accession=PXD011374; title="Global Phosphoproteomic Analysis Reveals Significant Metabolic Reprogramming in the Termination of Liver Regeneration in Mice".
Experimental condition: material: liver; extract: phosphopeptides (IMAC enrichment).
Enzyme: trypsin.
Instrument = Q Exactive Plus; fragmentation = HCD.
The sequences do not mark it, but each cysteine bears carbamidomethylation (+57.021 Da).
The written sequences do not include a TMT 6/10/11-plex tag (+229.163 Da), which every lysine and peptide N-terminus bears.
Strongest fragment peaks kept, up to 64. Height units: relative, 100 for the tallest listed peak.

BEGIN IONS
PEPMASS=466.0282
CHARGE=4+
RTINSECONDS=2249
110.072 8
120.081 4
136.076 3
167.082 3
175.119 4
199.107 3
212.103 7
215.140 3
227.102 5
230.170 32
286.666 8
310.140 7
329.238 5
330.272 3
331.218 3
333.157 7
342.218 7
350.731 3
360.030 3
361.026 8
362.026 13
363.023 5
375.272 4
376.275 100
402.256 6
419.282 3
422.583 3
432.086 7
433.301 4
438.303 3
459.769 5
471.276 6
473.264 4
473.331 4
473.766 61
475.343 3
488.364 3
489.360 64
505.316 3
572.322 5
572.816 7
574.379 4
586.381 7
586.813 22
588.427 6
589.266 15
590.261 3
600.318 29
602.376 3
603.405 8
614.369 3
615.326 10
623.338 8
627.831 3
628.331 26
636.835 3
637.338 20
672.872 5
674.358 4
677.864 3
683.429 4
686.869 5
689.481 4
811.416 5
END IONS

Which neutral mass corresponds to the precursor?
In daltons, 1860.084, from (m/z − 1.00728) × 4.

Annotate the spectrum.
{"376.275": "y1", "489.360": "y2", "588.427": "y3", "689.481": "y4", "589.266": "b3", "473.766": "b4^2+", "586.813": "b6^2+", "637.338": "b7^2+", "686.869": "b8^2+", "628.331": "b7-18^2+", "677.864": "b8-18^2+", "331.218": "a1", "199.107": "internal-PE-28", "227.102": "internal-PE", "230.170": "intact tag"}

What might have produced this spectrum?
1. EDDKPETVIK (0.99)

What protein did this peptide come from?
GTP:AMP phosphotransferase AK3, mitochondrial (Ak3, Q9WTP7), residues 162 to 171.

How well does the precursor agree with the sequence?
Calculated m/z 466.0276 implies an error of +1.3 ppm.

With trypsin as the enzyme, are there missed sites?
No.

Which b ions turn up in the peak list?
b3, b4, b6, b7 and b8.